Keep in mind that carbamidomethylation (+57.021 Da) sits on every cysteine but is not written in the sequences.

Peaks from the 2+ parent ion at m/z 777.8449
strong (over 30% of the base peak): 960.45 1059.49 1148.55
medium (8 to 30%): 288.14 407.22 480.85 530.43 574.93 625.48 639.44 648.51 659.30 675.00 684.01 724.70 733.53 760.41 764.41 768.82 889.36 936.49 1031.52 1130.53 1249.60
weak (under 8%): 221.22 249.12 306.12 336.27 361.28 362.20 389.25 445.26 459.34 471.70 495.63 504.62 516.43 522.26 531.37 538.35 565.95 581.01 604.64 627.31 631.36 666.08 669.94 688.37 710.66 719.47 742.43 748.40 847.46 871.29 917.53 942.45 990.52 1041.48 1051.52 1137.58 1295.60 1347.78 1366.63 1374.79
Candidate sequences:
#1 ASFTPDGDHHTEAVA, 99%
Mods: none | Calculated mass: 1553.6746 Da | Matched intensity: 50% | Cleavage: one end was not made by the enzyme
Ion assignments: y(6) 627.31, y(7) 764.41, y(9) 936.49, y(10) 1051.52, y(11) 1148.55, y(12) 1249.60, y(12)^2 625.48, y(14)^2 742.43, b(3) 306.12, b(4) 407.22, b(12) 1295.60, b(12)^2 648.51, b(13) 1366.63, b(13)^2 684.01, y(11)-H2O 1130.53, b(3)-H2O 288.14, b(7)-NH3 659.30, b(12)-H2O^2 639.44, b(13)-H2O^2 675.00, y(11)^2 or b(11)-H2O^2 574.93, b(14)^2 or y(14)-H2O^2 733.53, parent-H2O^2 768.82

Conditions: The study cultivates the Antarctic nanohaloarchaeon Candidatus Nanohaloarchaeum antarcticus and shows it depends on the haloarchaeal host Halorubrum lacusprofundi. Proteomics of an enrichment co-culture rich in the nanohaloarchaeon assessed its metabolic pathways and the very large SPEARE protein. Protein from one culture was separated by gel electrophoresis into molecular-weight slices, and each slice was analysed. Protein digestion was performed with trypsin. Source instrument: Orbitrap Fusion Lumos. Expect fragment mass errors of up to 0.5 m/z.